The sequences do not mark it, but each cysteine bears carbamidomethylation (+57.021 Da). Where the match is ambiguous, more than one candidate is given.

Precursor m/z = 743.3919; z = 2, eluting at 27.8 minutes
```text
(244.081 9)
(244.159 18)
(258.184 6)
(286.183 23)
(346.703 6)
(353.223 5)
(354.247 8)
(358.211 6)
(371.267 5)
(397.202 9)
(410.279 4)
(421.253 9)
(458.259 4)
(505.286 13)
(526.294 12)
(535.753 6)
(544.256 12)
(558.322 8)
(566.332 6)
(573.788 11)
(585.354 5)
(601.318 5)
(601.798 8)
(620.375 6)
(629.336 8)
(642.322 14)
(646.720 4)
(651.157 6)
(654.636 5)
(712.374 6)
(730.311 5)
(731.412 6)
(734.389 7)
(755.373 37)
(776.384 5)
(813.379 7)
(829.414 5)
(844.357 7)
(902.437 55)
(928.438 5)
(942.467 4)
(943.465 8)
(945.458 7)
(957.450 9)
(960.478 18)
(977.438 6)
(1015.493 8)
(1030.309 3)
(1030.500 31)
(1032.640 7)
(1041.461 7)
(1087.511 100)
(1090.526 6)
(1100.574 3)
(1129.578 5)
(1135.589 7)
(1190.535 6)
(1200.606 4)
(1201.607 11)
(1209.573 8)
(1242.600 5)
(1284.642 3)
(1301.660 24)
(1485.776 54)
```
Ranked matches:
* ALTLGQFDNPANPK: secure
Modifications: none
Molecular formula: C66H104N18O21
Error: +4.6 ppm
Intensity explained: 58%
Bond coverage: 9 of 13
Observed mass: 1484.769 Da
Residues whose order the peaks leave open: A1-L2, D8-N9, P10-A11, P13-K14
Identified fragments:
- a3, 258.184
- y3, 358.211
- y5, 526.294
- y10-NH3++, 535.753
- y10++, 544.256
- b6-H2O, 566.332
- y12-H2O++, 642.322
- b7, 731.412
- p-H2O++, 734.389
- y7, 755.373
- b8-NH3, 829.414
- y8, 902.437
- b9-H2O, 942.467
- b9-NH3, 943.465
- b9, 960.478
- y9, 1030.500
- y10, 1087.511
- y11, 1200.606
- b12, 1242.600
- y12-NH3, 1284.642
- y12, 1301.660
- p, 1485.776

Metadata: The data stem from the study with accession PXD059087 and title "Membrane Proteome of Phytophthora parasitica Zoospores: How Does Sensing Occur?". Derived from Phytophthora nicotianae. Sample conditions: material: zoospore cell body membrane fraction; time: zoospore stage; medium: V8 liquid medium, then 2% water agar for 7 days, zoospores released in water; extract: membrane-enriched (Mem-PER), SDS-PAGE gel band in-gel tryptic digest. Proteolysis was carried out with trypsin. MS instrument: timsTOF Pro.